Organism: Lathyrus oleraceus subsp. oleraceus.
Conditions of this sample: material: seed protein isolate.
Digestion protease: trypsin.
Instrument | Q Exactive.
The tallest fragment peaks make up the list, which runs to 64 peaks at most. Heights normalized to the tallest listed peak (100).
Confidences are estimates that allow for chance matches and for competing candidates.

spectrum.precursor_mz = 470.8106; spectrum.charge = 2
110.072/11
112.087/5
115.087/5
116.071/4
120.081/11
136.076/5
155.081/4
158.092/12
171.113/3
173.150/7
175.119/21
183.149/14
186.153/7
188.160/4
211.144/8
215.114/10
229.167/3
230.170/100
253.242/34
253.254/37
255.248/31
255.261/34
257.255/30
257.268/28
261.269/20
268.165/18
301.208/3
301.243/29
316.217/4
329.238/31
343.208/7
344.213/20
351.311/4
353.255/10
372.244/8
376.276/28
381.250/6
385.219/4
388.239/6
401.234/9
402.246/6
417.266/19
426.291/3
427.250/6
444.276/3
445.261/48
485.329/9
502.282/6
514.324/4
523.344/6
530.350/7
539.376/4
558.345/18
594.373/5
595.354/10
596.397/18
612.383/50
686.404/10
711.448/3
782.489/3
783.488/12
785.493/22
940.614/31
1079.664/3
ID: (tmt)-VPIGIGR
Confidence: almost certain
Modified residues: a TMT 6/10/11-plex tag on the N-terminus | Precursor error: -0.2 ppm | Explained intensity: 38% | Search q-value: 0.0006 | Order not fixed by the main ion series: I5-G6
Peak labels:
112.087 → imm R-NH3
158.092 → y1-NH3
175.119 → y1
215.114 → y2-NH3
230.170 → tag ion
268.165 → internal PIG
301.243 → a1
329.238 → b1
381.250 → internal PIGI
385.219 → y4-NH3
402.246 → y4
426.291 → b2
539.376 → b3
595.354 → y6-NH3
596.397 → b4
612.383 → y6
940.614 → prec